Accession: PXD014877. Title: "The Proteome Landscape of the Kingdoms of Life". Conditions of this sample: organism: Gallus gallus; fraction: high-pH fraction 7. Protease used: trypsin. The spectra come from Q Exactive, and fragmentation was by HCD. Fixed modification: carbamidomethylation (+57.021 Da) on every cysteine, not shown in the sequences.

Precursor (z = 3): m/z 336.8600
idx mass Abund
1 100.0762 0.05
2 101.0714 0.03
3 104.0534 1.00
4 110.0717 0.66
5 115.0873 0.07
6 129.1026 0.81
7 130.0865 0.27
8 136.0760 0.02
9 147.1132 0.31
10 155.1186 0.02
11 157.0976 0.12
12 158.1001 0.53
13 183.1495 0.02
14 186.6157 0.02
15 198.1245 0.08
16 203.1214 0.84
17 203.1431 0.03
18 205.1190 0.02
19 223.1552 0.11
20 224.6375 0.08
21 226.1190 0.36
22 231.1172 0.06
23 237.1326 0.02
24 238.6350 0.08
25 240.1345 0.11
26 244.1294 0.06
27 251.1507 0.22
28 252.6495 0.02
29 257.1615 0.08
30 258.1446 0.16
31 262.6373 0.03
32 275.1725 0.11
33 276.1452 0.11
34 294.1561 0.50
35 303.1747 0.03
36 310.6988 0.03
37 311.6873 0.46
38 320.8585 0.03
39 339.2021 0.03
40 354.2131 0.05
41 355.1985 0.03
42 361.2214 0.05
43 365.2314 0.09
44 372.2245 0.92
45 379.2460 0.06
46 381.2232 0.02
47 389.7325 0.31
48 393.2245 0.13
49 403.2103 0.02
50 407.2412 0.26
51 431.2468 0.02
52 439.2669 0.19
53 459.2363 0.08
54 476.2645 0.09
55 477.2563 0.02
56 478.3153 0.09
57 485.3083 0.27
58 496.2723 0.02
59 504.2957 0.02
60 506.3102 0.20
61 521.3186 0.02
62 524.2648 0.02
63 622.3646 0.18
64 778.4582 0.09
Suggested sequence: MVGVHLPQK (99%)
Elemental formula: C45H77N13O11S
Theoretical neutral mass: 1007.5586 Da
Intensity explained: 82%
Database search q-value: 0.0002
Precursor neutral mass: 1007.558 Da
Peptide ends: one end was not made by the enzyme
Order not fixed by the main ion series: none
Peak annotations:
101.0714,immonium Q
104.0534,immonium M
110.0717,immonium H
129.1026,y1-H2O
130.0865,y1-NH3
147.1132,y1
157.0976,int(VG)
186.6157,y3(2+)
198.1245,int(PQ-CO)
203.1214,a2
223.1552,int(HL-CO)
226.1190,int(PQ)
231.1172,b2
237.1326,int(VH)
251.1507,int(HL)
257.1615,y2-H2O
258.1446,y2-NH3
262.6373,b5(2+)
275.1725,y2
294.1561,int(GVH)
303.1747,y5-NH3(2+)
311.6873,y5(2+)
339.2021,int(LPQ)
354.2131,y3-H2O
355.1985,y3-NH3
361.2214,y6(2+)
372.2245,y3
381.2232,y7-NH3(2+)
389.7325,y7(2+)
393.2245,int(VGVH)
407.2412,int(GVHL)
439.2669,y8(2+)
476.2645,int(HLPQ)
485.3083,y4
496.2723,a5
524.2648,b5
622.3646,y5
778.4582,y7